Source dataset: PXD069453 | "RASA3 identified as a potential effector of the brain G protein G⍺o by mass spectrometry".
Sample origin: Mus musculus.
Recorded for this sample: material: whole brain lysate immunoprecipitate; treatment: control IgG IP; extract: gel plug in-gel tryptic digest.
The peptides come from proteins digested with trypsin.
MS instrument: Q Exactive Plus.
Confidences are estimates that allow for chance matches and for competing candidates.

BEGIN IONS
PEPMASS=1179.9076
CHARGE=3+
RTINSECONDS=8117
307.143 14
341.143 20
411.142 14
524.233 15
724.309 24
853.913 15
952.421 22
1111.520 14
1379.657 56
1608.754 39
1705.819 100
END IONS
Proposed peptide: [Delta:H(2)C(2)]-SHC[Carbamidomethyl]IAEVEKDAIPENLPPLTADFAEDKDVC[Carbamidomethyl]K - 0.40; alternatively another sequence or form - 0.60
Measured neutral mass: 3536.701 Da
Identified fragments:
y2	307.143
b3	411.142
b4	524.233
b6	724.309
b8	952.421
y9	1111.520
b12	1379.657
y14	1608.754
y15	1705.819